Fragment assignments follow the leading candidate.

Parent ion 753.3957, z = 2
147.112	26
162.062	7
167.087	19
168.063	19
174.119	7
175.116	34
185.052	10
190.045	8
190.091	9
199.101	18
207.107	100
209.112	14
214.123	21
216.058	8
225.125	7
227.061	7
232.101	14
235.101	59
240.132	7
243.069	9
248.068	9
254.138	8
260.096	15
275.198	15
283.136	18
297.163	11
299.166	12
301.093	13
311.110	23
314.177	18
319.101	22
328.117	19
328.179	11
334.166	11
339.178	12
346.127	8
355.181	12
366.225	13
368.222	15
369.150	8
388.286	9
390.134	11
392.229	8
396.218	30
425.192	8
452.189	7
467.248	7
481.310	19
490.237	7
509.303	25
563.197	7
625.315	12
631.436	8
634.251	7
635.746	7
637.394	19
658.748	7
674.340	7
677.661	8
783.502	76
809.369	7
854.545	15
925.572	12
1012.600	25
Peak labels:
  147.112 y1
  207.107 a2
  235.101 b2
  240.132 AAP internal
  275.198 y2
  283.136 APGG internal
  299.166 GGAL internal
  301.093 C[+57.0215]SA-18 internal
  319.101 C[+57.0215]SA internal
  334.166 b3
  388.286 y3
  390.134 C[+57.0215]SAA internal
  396.218 PGGAL internal
  509.303 PGGALL internal
  634.251 b6-18
  783.502 y8
  854.545 y9
  925.572 y10
  1012.600 y11
ID: SFVC[+57.0215]SAAPGGALLKK
Probability correct: 0.90
Also possible: none in contention
Monoisotopic mass: 1504.8072 Da; Precursor mass error: -20.1 ppm; Intensity explained: 48%; Bonds covered: 9 of 14; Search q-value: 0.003; Observed mass: 1504.777 Da; Order not fixed by the main ion series: S1-F2, P8-L12

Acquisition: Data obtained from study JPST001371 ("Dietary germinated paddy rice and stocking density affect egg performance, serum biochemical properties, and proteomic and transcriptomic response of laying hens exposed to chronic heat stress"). Sample source (organism): Gallus gallus. The sample: strain: Hy-line Brown; material: serum; heat stress: chronic cyclic 27-35 °C; method: nanoLC-MS/MS Q-TOF positive mode. The peptides come from proteins digested with trypsin.